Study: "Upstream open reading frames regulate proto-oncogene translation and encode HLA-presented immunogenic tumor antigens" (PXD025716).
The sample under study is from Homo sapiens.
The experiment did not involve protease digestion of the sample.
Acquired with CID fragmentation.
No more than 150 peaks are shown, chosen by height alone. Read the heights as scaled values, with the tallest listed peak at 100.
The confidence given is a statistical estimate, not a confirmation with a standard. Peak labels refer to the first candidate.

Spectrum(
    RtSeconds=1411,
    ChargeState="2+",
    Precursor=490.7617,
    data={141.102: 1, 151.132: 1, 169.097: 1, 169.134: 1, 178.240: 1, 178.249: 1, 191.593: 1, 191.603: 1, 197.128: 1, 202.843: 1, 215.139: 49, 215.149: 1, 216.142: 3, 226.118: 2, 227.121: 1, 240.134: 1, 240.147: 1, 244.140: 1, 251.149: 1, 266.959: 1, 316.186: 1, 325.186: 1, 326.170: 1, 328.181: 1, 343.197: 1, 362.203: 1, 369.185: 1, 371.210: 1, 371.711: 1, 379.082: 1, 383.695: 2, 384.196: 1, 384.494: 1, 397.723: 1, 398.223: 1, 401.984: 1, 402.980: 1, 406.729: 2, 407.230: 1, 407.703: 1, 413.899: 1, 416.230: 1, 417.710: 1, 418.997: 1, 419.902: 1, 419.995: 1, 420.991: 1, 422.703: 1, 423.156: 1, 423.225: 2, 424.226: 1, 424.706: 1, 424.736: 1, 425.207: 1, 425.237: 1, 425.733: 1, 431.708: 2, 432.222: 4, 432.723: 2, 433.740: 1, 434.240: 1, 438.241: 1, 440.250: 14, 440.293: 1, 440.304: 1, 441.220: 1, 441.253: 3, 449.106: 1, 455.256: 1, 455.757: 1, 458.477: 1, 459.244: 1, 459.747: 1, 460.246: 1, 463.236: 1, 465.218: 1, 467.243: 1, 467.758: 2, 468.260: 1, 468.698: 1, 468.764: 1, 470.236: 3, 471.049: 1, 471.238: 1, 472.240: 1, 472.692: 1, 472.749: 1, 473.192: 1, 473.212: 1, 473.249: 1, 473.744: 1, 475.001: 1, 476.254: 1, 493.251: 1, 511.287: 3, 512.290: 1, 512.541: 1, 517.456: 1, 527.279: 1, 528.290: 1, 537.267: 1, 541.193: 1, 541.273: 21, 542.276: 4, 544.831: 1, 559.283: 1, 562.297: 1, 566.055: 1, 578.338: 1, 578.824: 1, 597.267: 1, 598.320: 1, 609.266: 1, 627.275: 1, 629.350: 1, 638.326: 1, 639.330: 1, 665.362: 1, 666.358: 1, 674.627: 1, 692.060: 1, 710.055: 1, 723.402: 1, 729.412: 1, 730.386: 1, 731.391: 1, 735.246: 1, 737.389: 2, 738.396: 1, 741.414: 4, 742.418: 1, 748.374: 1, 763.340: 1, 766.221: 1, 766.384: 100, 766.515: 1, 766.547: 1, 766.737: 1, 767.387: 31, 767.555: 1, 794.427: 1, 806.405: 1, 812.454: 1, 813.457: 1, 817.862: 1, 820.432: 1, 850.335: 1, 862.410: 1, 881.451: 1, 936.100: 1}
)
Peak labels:
215.139	y2 +PV
343.197	y3 +Q
440.250	y4 +P
511.287	y5 +A
737.389	y7 +PE
244.140	b2 +RS
470.236	b4 +PE
541.273	b5 +A
638.326	b6 +P
766.384	b7 +Q
383.695	b7 2+
432.222	b8 2+ +P
197.128	y2-H2O
325.186	y3-H2O
326.170	y3-NH3
423.225	y4-NH3
806.405	y8-H2O
748.374	b7-H2O
226.118	int(PQ)
216.142	y2 iso1
227.121	int(PQ) iso1
384.196	b7 2+ iso1
424.226	y4-NH3 iso1
432.723	b8 2+ iso1
471.238	b4 iso1
512.290	y5 iso1
542.276	b5 iso1
639.330	b6 iso1
738.396	y7 iso1
Candidate: RSPEAPQPV (prob. 99%)
Mods: none
Formula: C42H69N13O14
Monoisotopic mass: 979.5087 Da
Precursor error: +0.2 ppm
Share of listed intensity explained: 71%
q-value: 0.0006
Neutral mass: 979.509 Da
Likely also present: APAPAEKTPV, 2+, precursor 490.77. Ions: b2 169.097, b3 240.134, y3 316.186, b6 537.267, b7 665.362, y7 741.414, y8 812.454